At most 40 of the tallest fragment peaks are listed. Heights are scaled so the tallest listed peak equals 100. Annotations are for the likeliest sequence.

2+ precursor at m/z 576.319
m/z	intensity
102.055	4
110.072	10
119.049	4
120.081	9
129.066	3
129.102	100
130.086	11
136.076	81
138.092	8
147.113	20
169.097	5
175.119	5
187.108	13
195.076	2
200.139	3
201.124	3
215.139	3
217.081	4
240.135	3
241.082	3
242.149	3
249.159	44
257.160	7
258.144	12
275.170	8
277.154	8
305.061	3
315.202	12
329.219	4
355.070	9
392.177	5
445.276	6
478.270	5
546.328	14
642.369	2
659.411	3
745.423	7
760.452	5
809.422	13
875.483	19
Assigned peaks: y1 +K (147.113), y2 +Q (275.170), y4 +GI (445.276), y5 +T (546.328), y6 +I (659.411), y7 +T (760.452), y8 +D (875.483), b2 +LY (277.154), b3 +D (392.177), y1-H2O (129.102), y1-NH3 (130.086), y2-H2O (257.160), y2-NH3 (258.144), a2 (249.159), internal TI (215.139), internal DT (217.081), internal IQ (242.149), imm(Y) (136.076)
Top hit: LYDTITGIQK
Confidence: confident, 99%
Not ruled out: nothing close
Modified residues: none
Formula: C52H86N12O17
Calculated mass: 1150.6234 Da
Matched intensity: 73%
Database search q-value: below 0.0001
Source protein: Branched-chain-amino-acid aminotransferase 2 (ilvK, P39576)
Precursor neutral mass: 1150.623 Da

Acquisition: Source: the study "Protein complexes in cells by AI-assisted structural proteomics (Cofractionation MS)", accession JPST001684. The biological material was derived from Bacillus subtilis subsp. subtilis str. 168. Sample details: strain: 168. The digestion used trypsin. MS/MS acquired on Q Exactive.